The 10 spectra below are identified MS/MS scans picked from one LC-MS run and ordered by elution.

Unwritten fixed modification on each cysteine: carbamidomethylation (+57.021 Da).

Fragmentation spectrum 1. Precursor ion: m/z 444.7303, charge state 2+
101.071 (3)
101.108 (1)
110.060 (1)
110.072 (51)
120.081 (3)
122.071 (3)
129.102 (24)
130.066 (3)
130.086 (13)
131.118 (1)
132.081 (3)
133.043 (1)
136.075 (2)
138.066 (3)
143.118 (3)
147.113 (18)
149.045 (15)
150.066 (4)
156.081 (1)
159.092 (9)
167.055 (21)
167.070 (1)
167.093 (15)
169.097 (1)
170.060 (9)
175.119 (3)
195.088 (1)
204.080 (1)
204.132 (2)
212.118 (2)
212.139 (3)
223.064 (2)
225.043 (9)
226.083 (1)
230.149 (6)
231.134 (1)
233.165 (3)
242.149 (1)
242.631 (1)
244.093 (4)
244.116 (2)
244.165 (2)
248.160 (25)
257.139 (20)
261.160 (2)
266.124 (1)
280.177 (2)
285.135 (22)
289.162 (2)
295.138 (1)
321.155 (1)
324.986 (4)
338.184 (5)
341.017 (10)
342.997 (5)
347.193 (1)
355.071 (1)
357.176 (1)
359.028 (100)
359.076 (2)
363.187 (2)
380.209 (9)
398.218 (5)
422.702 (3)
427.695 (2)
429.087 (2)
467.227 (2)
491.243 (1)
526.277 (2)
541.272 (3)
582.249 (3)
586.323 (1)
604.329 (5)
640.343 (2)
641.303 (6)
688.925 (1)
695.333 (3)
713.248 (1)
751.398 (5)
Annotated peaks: 147.113 = y1; 248.160 = y2; 363.187 = y3; 491.243 = y4; 604.329 = y5; 751.398 = y6; 285.135 = b2; 398.218 = b3; 526.277 = b4; 641.303 = b5; 321.155 = b5^2; 129.102 = y1-H2O; 130.086 = y1-NH3; 230.149 = y2-H2O; 231.134 = y2-NH3; 586.323 = y5-H2O; 380.209 = b3-H2O; 257.139 = a2; 357.176 = internal LQD; 101.071 = imm. Q; 101.108 = imm. K; 110.072 = imm. H; 120.081 = imm. F
ID: HFLQDTK - high, 99%
Mods: none; Precursor error: -4.6 ppm; Protein match: Beta-Ala-His dipeptidase (CNDP1, B5X118); Residues: 292-298; Organism: Salmo salar; Precursor neutral mass: 887.446 Da

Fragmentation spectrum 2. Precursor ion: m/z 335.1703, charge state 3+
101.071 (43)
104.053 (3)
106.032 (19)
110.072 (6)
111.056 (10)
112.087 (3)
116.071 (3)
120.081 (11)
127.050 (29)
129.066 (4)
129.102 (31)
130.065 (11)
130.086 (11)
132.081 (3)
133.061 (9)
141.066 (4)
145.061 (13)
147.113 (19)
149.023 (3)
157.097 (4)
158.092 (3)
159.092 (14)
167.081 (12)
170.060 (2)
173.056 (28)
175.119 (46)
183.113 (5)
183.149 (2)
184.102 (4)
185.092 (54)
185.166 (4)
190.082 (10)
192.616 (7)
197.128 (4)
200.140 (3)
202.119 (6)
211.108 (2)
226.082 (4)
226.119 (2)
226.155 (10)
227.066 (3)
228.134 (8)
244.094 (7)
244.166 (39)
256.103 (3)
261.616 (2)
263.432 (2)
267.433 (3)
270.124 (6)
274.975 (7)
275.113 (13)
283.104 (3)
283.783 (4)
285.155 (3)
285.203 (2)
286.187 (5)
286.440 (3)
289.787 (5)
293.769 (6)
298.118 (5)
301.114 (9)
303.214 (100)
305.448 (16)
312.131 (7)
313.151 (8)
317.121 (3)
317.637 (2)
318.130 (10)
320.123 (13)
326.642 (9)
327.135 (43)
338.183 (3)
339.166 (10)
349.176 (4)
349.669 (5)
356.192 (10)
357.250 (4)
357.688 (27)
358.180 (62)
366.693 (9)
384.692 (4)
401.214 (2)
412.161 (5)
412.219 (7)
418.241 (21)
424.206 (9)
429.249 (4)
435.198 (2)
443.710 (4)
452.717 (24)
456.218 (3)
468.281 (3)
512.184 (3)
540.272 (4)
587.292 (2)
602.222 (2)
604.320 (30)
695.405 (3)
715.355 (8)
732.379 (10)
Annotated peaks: 175.119 = y1; 303.214 = y2; 418.241 = y3; 604.320 = y4; 732.379 = y5; 366.693 = y5^2; 424.206 = y6^2; 452.717 = y7^2; 157.097 = b2; 158.092 = y1-NH3; 285.203 = y2-H2O; 286.187 = y2-NH3; 401.214 = y3-NH3; 587.292 = y4-NH3; 715.355 = y5-NH3; 357.688 = y5-H2O^2; 358.180 = y5-NH3^2; 443.710 = y7-H2O^2; 129.102 = a2; 301.114 = internal GDQ; 101.071 = imm. Q; 112.087 = imm. R-NH3; 159.092 = imm. W
ID: VGDQWDKR - high, 99%
Mods: none; Precursor error: +0.8 ppm; Precursor neutral mass: 1002.489 Da

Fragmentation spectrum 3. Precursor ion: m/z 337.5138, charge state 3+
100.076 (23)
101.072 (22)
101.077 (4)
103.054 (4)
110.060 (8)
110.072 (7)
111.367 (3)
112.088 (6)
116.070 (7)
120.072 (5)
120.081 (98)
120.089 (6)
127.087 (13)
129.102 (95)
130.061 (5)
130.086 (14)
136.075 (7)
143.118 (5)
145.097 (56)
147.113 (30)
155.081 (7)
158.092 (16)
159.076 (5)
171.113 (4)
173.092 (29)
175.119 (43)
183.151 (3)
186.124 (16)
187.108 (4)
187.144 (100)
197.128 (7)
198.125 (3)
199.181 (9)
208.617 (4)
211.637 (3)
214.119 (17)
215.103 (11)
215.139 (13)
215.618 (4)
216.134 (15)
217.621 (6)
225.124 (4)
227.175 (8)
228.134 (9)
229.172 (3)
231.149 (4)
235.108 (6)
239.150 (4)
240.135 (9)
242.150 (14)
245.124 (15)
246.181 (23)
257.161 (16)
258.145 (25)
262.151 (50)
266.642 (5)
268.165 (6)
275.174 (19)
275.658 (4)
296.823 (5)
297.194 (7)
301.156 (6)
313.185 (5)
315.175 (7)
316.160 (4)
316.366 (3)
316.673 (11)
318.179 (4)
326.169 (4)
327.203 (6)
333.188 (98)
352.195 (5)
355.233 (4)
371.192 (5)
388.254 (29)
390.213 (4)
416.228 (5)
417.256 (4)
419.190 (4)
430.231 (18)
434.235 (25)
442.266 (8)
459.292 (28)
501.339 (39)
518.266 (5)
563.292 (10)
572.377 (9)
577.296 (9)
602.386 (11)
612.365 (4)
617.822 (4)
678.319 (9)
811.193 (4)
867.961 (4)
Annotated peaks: 175.119 = y1; 262.151 = y2; 333.188 = y3; 434.235 = y4; 217.621 = y4^2; 216.134 = b2; 430.231 = b4; 215.618 = b4^2; 577.296 = b5; 158.092 = y1-NH3; 245.124 = y2-NH3; 315.175 = y3-H2O; 316.160 = y3-NH3; 416.228 = y4-H2O; 208.617 = y4-H2O^2; 563.292 = y5-H2O; 678.319 = y6-H2O; 198.125 = b2-H2O; 297.194 = b3-H2O; 112.088 = imm. R-NH3; 120.081 = imm. F
ID: SKVDFTASR - high, 99%
Mods: none; Precursor error: +0.3 ppm; Protein match: Apolipoprotein B-100 (LOC106571178, A0A1S3M854); Residues: 1566-1574; Organism: Salmo salar; Precursor neutral mass: 1009.520 Da

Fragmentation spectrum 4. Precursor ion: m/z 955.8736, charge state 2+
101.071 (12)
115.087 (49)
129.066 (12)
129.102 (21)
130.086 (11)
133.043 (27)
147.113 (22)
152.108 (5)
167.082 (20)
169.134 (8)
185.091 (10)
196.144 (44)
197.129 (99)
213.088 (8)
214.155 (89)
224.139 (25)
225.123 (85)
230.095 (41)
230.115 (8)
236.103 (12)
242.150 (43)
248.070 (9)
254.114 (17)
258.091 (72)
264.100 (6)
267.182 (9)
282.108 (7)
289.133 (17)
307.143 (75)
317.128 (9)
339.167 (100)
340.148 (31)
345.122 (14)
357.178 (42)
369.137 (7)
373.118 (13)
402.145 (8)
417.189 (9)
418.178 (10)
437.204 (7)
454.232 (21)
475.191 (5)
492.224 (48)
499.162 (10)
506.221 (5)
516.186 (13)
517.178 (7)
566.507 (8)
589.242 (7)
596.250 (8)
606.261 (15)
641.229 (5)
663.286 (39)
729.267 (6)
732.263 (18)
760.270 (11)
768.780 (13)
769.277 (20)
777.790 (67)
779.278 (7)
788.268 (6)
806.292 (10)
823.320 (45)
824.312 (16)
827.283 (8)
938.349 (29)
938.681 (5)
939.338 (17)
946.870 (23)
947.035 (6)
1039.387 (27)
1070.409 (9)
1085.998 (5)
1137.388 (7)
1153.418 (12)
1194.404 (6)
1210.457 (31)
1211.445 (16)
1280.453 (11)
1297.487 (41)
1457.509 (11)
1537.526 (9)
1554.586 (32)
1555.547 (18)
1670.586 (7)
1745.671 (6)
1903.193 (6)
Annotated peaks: 147.113 = y1; 307.143 = y2; 492.224 = y4; 606.261 = y5; 663.286 = y6; 823.320 = y7; 938.349 = y8; 1039.387 = y9; 1153.418 = y10; 1210.457 = y11; 1297.487 = y12; 1457.509 = y13; 729.267 = y13^2; 1554.586 = y14; 777.790 = y14^2; 242.150 = b2; 357.178 = b3; 454.232 = b4; 129.102 = y1-H2O; 130.086 = y1-NH3; 289.133 = y2-H2O; 417.189 = y3-H2O; 418.178 = y3-NH3; 475.191 = y4-NH3; 589.242 = y5-NH3; 806.292 = y7-NH3; 1280.453 = y12-NH3; 1537.526 = y14-NH3; 768.780 = y14-H2O^2; 769.277 = y14-NH3^2; 224.139 = b2-H2O; 225.123 = b2-NH3; 339.167 = b3-H2O; 340.148 = b3-NH3; 437.204 = b4-NH3; 596.250 = b5-H2O; 1070.409 = b10-H2O; 101.071 = a1; 214.155 = a2; 946.870 = parent-H2O^2; 185.091 = internal DP-CO; 213.088 = internal DP; 230.095 = internal PC-CO; 248.070 = internal CS; 258.091 = internal PC; 345.122 = internal PCS; 373.118 = internal DPC; 402.145 = internal PCSG; 516.186 = internal PCSGN; 133.043 = imm. C(cam)
ID: QLDPCSGNTDCGNGQCK - high, 99%
Mods: only the fixed ones; Precursor error: -1.4 ppm; Protein match: EGF-like domain-containing protein (LOC106606371, A0A1S3S0Q1); Residues: 445-461; Organism: Salmo salar; Precursor neutral mass: 1909.733 Da

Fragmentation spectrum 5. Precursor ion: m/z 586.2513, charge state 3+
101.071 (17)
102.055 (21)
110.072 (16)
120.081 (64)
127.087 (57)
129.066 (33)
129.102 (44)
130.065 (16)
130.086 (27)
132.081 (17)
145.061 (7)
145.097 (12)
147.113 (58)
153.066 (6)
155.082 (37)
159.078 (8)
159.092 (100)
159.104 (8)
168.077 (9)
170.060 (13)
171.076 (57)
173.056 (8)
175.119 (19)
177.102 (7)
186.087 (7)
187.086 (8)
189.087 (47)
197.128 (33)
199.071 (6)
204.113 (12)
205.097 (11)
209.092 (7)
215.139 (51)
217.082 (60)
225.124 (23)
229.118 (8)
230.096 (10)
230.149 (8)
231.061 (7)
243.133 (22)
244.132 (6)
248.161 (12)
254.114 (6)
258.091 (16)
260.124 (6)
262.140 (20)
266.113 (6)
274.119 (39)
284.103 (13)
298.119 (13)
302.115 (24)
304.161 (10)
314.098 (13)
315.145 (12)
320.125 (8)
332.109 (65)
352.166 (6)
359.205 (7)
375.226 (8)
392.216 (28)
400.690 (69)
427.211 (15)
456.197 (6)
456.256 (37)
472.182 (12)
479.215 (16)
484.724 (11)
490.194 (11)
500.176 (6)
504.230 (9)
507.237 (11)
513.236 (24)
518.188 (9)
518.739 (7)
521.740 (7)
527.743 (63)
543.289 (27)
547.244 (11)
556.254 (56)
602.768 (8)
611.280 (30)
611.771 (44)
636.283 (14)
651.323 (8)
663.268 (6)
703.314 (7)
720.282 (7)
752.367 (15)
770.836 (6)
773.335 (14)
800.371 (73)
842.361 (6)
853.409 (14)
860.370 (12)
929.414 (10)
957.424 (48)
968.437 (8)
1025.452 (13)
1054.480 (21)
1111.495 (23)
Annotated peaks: 147.113 = y1; 248.161 = y2; 392.216 = y4; 507.237 = y5; 636.283 = y6; 773.335 = y7; 860.370 = y8; 957.424 = y9; 479.215 = y9^2; 1054.480 = y10; 527.743 = y10^2; 1111.495 = y11; 556.254 = y11^2; 770.836 = y14^2; 217.082 = b2; 332.109 = b3; 518.188 = b4; 129.102 = y1-H2O; 130.086 = y1-NH3; 230.149 = y2-H2O; 842.361 = y8-H2O; 518.739 = y10-H2O^2; 547.244 = y11-H2O^2; 611.280 = y12-H2O^2; 611.771 = y12-NH3^2; 199.071 = b2-H2O; 314.098 = b3-H2O; 500.176 = b4-H2O; 189.087 = a2; 490.194 = a4; 663.268 = internal PPSHED; 101.071 = imm. Q; 102.055 = imm. E; 110.072 = imm. H
ID: TDDWQGPPSHEDGSTK - high, 99%
Mods: none; Precursor error: -0.9 ppm; Protein match: Alpha-amylase (LOC100136478, A0ABM3EGJ1); Residues: 363-378; Organism: Salmo salar; Precursor neutral mass: 1755.732 Da
Looks chimeric with: EIEPCSPPSR (2+), giving 175.119 = y1; 243.133 = b2; 359.205 = y3; 456.256 = y4; 543.289 = y5; 703.314 = y6; 800.371 = y7; 929.414 = y8

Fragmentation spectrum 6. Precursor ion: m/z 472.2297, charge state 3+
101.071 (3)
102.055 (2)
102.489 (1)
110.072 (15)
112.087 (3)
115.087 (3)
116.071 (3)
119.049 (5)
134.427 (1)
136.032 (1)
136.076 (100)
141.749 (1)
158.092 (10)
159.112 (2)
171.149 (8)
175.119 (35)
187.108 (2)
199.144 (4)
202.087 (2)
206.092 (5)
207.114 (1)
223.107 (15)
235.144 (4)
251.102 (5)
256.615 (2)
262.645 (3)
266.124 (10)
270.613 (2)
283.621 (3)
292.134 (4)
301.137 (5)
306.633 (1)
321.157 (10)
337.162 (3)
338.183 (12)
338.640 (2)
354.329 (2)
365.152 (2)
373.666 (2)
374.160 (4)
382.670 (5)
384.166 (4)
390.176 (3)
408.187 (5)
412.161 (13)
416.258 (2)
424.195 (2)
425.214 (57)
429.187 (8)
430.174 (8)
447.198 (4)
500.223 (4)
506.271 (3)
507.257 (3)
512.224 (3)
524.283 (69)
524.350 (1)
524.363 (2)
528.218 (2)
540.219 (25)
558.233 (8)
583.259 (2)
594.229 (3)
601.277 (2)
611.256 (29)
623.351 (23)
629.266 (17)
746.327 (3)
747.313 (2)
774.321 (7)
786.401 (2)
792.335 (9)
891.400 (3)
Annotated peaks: 175.119 = y1; 338.183 = y2; 425.214 = y3; 524.283 = y4; 262.645 = y4^2; 623.351 = y5; 430.174 = b3; 558.233 = b4; 629.266 = b5; 792.335 = b6; 891.400 = b7; 158.092 = y1-NH3; 321.157 = y2-NH3; 408.187 = y3-NH3; 506.271 = y4-H2O; 507.257 = y4-NH3; 412.161 = b3-H2O; 540.219 = b4-H2O; 270.613 = b4-H2O^2; 611.256 = b5-H2O; 774.321 = b6-H2O; 102.055 = a1; 601.277 = a5; 159.112 = internal VS-CO; 171.149 = internal VV-CO; 187.108 = internal VS; 199.144 = internal VV; 223.107 = internal SY-CO; 251.102 = internal SY; 266.124 = internal HQ; 337.162 = internal HQA; 429.187 = internal YHQ; 500.223 = internal YHQA; 101.071 = imm. Q; 110.072 = imm. H; 112.087 = imm. R-NH3; 136.076 = imm. Y
ID: EYHQAYVVSYR - high, 99%
Mods: none; Precursor error: -0.3 ppm; Protein match: Alpha-2-macroglobulin isoform X1 (LOC106612536, A0ABM3FAW8); Residues: 708-718; Organism: Salmo salar; Precursor neutral mass: 1413.667 Da

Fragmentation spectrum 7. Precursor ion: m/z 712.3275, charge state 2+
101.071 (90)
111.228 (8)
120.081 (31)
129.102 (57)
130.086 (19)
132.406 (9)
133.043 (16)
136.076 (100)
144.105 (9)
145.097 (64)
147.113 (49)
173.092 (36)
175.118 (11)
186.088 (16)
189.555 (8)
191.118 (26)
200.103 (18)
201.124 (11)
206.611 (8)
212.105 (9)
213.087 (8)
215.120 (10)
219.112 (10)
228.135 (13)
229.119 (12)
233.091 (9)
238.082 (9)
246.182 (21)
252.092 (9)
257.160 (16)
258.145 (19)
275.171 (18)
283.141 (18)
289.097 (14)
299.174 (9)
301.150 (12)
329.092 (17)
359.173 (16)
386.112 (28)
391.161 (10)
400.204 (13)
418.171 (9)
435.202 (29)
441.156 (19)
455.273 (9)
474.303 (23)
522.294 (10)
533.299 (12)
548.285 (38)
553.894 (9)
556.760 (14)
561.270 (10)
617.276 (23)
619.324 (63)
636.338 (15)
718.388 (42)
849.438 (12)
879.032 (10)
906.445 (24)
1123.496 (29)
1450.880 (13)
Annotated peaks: 147.113 = y1; 275.171 = y2; 435.202 = y3; 548.285 = y4; 619.324 = y5; 718.388 = y6; 849.438 = y7; 906.445 = y8; 1123.496 = y10; 173.092 = b2; 301.150 = b3; 129.102 = y1-H2O; 130.086 = y1-NH3; 257.160 = y2-H2O; 258.145 = y2-NH3; 418.171 = y3-NH3; 283.141 = b3-H2O; 145.097 = a2; 359.173 = internal GMVA; 101.071 = imm. Q; 133.043 = imm. C(cam)
ID: TAQGCGMVALCQK - high, 99%
Mods: only the fixed ones; Precursor error: -0.9 ppm; Protein match: Prosaposin (LOC106585263, A0A1S3PGL1); Residues: 345-357; Organism: Salmo salar; Precursor neutral mass: 1422.640 Da

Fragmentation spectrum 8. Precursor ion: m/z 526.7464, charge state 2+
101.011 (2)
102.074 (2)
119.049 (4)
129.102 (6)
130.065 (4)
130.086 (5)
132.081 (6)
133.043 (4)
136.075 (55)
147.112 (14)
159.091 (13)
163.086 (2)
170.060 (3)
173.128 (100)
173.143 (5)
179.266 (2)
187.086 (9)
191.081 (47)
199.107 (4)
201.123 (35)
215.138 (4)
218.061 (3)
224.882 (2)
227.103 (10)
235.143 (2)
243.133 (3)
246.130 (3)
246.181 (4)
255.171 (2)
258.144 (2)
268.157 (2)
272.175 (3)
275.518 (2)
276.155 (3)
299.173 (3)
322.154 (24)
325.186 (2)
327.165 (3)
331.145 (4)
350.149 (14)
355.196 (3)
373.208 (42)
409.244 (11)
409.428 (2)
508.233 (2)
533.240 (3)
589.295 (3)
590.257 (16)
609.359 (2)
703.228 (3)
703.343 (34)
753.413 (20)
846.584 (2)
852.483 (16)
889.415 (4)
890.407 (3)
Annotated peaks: 147.112 = y1; 276.155 = y2; 373.208 = y3; 533.240 = y4; 590.257 = y5; 703.343 = y6; 889.415 = y7; 350.149 = b2; 129.102 = y1-H2O; 130.086 = y1-NH3; 258.144 = y2-H2O; 355.196 = y3-H2O; 322.154 = a2; 331.145 = internal LGC; 133.043 = imm. C(cam); 136.075 = imm. Y; 159.091 = imm. W
ID: YWLGCPEK - high, 99%
Mods: only the fixed ones; Precursor error: -1.4 ppm; Protein match: Vitronectin (LOC106581031, A0A1S3NSE7); Residues: 666-673; Organism: Salmo salar; Precursor neutral mass: 1051.478 Da
Looks chimeric with: SLVGSSIYVK (2+), giving 201.123 = b2; 246.181 = y2; 409.244 = y3; 609.359 = y5; 753.413 = y7; 852.483 = y8

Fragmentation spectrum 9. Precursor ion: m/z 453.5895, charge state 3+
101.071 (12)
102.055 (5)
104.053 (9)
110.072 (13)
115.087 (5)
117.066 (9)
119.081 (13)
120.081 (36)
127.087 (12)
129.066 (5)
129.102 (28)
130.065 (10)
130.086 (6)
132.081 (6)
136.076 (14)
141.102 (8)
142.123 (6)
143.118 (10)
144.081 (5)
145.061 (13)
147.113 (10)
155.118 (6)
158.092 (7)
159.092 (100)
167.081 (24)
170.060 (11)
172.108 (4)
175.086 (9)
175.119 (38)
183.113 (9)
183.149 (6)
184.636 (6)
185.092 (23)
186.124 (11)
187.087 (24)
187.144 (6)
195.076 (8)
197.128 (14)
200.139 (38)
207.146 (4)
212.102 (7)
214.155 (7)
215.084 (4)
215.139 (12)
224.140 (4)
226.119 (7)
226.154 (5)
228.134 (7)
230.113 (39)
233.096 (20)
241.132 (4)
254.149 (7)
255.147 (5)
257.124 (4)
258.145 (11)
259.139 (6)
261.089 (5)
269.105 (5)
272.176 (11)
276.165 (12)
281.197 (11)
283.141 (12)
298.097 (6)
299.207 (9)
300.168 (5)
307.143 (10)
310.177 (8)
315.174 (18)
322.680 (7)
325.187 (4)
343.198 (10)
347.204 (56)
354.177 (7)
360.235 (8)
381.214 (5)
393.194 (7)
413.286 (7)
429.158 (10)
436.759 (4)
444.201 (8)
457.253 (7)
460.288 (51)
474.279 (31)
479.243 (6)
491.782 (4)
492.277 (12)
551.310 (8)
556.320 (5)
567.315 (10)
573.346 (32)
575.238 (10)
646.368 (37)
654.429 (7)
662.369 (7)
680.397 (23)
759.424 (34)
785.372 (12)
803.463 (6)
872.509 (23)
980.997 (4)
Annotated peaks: 175.119 = y1; 360.235 = y3; 474.279 = y4; 573.346 = y5; 759.424 = y6; 872.509 = y7; 436.759 = y7^2; 551.310 = y9^2; 145.061 = b2; 258.145 = b3; 158.092 = y1-NH3; 172.108 = y3-NH3^2; 457.253 = y4-NH3; 556.320 = y5-NH3; 492.277 = y8-NH3^2; 117.066 = a2; 300.168 = internal NGK; 325.187 = internal LTQ-H2O; 343.198 = internal LTQ; 101.071 = imm. Q; 159.092 = imm. W
ID: SGLTQLWVNGKR - high, 99%
Mods: none; Precursor error: +0.0 ppm; Precursor neutral mass: 1357.747 Da

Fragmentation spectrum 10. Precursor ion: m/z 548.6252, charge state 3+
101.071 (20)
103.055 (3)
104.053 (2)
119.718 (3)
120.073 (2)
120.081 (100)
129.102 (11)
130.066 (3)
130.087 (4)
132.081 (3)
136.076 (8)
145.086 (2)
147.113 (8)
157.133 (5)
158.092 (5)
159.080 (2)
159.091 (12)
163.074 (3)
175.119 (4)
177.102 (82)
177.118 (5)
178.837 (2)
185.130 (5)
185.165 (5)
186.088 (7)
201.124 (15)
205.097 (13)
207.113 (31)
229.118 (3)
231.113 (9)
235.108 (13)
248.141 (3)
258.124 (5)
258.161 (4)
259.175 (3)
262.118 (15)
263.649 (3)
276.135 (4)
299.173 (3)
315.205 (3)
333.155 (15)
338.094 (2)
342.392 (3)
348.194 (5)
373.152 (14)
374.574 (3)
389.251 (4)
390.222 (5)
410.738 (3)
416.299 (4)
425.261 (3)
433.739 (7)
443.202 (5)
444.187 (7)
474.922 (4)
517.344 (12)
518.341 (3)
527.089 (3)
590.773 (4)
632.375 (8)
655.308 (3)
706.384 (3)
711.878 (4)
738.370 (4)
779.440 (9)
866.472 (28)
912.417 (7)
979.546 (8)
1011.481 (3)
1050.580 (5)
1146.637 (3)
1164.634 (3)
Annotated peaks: 147.113 = y1; 416.299 = y3; 517.344 = y4; 259.175 = y4^2; 632.375 = y5; 779.440 = y6; 390.222 = y6^2; 866.472 = y7; 433.739 = y7^2; 979.546 = y8; 1164.634 = y10; 205.097 = b2; 333.155 = b3; 129.102 = y1-H2O; 130.087 = y1-NH3; 711.878 = y12-NH3^2; 177.102 = a2; 157.133 = internal AL-CO; 158.092 = internal NA-CO; 185.130 = internal AL; 186.088 = internal NA; 201.124 = internal LS; 248.141 = internal FQ-CO; 262.118 = internal FN; 276.135 = internal FQ; 299.173 = internal NAL; 101.071 = imm. Q; 120.081 = imm. F
ID: GFQFNALSFDTLRK - high, 99%
Mods: none; Precursor error: +4.3 ppm; Precursor neutral mass: 1642.854 Da
Looks chimeric with: SFLVWVNEEDHLR (3+), giving 175.119 = y1; 235.108 = b2; 348.194 = b3; 425.261 = y3; 912.417 = y7; 1011.481 = y8

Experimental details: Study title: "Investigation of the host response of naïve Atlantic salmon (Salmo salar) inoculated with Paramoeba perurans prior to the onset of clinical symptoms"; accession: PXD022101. Sampled organism(s): Salmo salar. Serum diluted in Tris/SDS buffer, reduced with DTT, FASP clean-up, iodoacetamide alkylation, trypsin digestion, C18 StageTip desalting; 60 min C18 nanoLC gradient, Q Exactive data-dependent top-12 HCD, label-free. Recorded for this sample: material: blood serum. Protease used: trypsin. MS/MS on Q Exactive, fragmentation by HCD.